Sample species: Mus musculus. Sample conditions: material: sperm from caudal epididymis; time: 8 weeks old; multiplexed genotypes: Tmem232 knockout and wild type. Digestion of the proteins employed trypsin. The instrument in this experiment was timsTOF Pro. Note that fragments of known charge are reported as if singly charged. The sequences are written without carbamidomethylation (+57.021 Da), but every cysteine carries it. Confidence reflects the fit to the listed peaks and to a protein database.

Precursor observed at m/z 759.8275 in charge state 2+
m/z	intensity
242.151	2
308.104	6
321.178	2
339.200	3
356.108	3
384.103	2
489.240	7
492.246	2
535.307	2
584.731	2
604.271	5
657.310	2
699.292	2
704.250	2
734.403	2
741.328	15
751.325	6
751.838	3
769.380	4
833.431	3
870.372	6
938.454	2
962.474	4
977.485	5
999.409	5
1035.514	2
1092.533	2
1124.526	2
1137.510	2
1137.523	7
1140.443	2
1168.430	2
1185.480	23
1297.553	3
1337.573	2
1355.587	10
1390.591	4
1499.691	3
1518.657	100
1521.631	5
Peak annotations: y4 (489.240), y10-NH3(2+) (584.731), y5 (604.271), y6 (741.328), y7 (870.372), y8 (999.409), y10 (1185.480), y12-H2O (1337.573), y12 (1355.587), precursor (1518.657)
Interpretation: YGIGEEEHDQEGR, 99%
Formula: C62H91N19O26 | Calculated monoisotopic mass: 1517.6383 Da | Precursor mass error: +1.4 ppm | Intensity explained: 66% | Backbone bonds with an ion: 7 of 12 | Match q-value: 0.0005 | Protein's organism: Mus musculus | Order not shown by the fragments: G2-I3, G4-E5, Q10-R13